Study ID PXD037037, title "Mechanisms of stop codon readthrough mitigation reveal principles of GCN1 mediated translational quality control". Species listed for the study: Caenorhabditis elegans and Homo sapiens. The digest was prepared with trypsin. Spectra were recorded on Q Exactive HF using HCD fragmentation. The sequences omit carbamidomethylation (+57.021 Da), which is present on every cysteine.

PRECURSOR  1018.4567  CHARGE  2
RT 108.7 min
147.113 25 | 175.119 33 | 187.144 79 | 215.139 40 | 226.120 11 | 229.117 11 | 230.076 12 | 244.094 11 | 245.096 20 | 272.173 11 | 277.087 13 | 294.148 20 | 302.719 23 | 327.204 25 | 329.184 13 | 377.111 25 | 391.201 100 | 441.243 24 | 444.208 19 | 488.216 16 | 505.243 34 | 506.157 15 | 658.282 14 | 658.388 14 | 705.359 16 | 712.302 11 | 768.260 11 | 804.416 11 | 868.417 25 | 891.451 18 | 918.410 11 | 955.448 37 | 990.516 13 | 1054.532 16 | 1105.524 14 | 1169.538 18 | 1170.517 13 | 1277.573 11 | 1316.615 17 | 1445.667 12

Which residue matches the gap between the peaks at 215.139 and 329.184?
Observed difference: 114.045. Matching residue: asparagine (N). Residue mass: 114.043.

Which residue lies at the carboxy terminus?
K (lysine).

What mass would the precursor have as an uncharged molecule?
The neutral mass is 2034.899 Da, from (m/z − 1.00728) × 2.

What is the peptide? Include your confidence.
  TINDM[+15.9949]EFDVSYTVNPM[+15.9949]K (prob. 99%)

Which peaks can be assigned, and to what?
147.113 = y1 | 187.144 = a2 | 215.139 = b2 | 230.076 = ND internal | 245.096 = PM[+15.9949] internal | 277.087 = M[+15.9949]E internal | 294.148 = y2 | 327.204 = y3-CH4SO | 329.184 = b3 | 377.111 = NDM[+15.9949] internal | 391.201 = y3 | 441.243 = y4-CH4SO | 444.208 = b4 | 488.216 = y4-NH3 | 505.243 = y4 | 506.157 = NDM[+15.9949]E internal | 705.359 = y6 | 868.417 = y7 | 891.451 = y8-CH4SO | 955.448 = y8 | 1054.532 = y9 | 1169.538 = y10 | 1316.615 = y11 | 1445.667 = y12

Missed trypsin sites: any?
Zero.

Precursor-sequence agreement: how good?
The error is +3.6 ppm, given a calculated m/z of 1018.4530.